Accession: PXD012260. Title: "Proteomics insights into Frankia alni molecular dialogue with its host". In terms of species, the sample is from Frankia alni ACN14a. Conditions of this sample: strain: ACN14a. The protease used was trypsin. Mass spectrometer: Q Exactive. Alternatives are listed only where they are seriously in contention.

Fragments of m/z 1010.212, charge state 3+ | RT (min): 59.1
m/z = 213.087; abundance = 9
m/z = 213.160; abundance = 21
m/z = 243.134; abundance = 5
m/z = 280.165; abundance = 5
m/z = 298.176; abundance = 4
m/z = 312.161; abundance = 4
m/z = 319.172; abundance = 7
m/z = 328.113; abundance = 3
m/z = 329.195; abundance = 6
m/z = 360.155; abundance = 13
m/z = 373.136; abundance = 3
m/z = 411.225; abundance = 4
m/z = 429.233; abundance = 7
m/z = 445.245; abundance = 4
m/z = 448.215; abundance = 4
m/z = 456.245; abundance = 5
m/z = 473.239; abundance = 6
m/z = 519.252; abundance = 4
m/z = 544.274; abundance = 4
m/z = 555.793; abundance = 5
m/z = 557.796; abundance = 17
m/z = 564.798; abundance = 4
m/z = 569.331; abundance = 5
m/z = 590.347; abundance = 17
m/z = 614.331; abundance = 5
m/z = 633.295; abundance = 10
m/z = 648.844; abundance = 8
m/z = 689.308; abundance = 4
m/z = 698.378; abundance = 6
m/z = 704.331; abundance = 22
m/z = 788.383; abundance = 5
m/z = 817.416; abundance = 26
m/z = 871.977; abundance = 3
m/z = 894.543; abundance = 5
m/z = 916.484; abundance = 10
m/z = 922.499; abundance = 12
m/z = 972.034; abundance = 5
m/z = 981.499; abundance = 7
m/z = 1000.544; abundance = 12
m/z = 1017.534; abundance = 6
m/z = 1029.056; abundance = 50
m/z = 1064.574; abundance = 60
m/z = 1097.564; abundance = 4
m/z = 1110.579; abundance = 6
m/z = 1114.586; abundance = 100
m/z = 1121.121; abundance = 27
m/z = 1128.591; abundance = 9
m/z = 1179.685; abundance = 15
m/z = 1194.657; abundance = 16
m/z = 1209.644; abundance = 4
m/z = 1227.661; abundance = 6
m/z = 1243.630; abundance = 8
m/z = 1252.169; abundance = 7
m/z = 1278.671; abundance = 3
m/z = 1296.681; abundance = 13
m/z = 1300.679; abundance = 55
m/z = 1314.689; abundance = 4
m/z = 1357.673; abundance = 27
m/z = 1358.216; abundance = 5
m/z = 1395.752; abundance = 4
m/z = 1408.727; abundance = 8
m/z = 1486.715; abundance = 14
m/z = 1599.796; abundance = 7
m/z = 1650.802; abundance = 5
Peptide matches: {"VLTDPDFLAGGVTTSFIDERPELLLPGR": 0.90}
Modifications: none
Monoisotopic mass: 3027.5917 Da
Matched intensity: 49%
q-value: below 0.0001
Protein: Pyruvate carboxylase (FRAAL0680, Q0RSV0)
Protein positions: 437-464
Observed mass: 3027.614 Da
Order not fixed by the main ion series: V1-L2, T14-D18, E19-R20, P21-L25, P26-R28
Assigned peaks: 213.087 = int(DP), 213.160 = b2, 243.134 = int(EL), 328.113 = int(DPD), 329.195 = y3, 360.155 = int(PDF), 411.225 = b4-18, 429.233 = b4, 473.239 = int(PDFL), 544.274 = int(PDFLA), 590.347 = y10^2, 788.383 = b7, 871.977 = y15^2, 894.543 = y8, 922.499 = y16^2, 972.034 = y17^2, 1000.544 = y18^2, 1029.056 = y19^2, 1064.574 = y20^2, 1121.121 = y21^2, 1179.685 = y10, 1194.657 = y22^2, 1252.169 = y23^2, 1300.679 = y24^2, 1358.216 = y25^2, 1408.727 = y26^2